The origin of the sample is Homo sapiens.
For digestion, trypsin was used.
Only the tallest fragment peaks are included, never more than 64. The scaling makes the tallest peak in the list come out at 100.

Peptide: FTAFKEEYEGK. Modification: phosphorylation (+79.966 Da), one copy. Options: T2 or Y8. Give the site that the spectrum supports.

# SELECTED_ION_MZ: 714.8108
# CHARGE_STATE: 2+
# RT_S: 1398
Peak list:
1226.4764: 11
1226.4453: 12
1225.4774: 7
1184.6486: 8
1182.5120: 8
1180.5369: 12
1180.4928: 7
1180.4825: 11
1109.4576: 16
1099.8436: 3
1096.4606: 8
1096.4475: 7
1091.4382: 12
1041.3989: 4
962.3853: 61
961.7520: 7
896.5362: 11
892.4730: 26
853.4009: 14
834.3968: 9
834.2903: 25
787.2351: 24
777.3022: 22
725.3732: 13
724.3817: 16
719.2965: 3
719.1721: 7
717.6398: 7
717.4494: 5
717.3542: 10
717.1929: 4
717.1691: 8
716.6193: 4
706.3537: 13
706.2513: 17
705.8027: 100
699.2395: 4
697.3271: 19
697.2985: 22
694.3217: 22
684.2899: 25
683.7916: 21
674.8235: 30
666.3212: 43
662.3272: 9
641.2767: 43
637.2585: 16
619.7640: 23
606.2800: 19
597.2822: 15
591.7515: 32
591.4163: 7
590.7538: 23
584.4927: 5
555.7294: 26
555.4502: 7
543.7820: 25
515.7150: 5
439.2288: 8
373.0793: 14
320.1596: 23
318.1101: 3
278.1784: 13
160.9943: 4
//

For b3 at 320.1596, y6 at 834.2903 and y7 at 962.3853, Y8 gives a match and placement on T2 gives none. The modification is on Y8: FTAFKEEY[+79.9663]EGK.

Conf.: almost certain, 99%
Assigned peaks: {"b3": 320.1596, "y9++": 590.7538, "y10++": 641.2767, "p-H2O++": 705.8027, "b6-H2O": 706.3537, "y6": 834.2903, "b7": 853.4009, "y7": 962.3853, "y8-H2O": 1091.4382, "b8": 1096.4475, "y8": 1109.4576, "y9": 1180.4928, "b9": 1225.4774}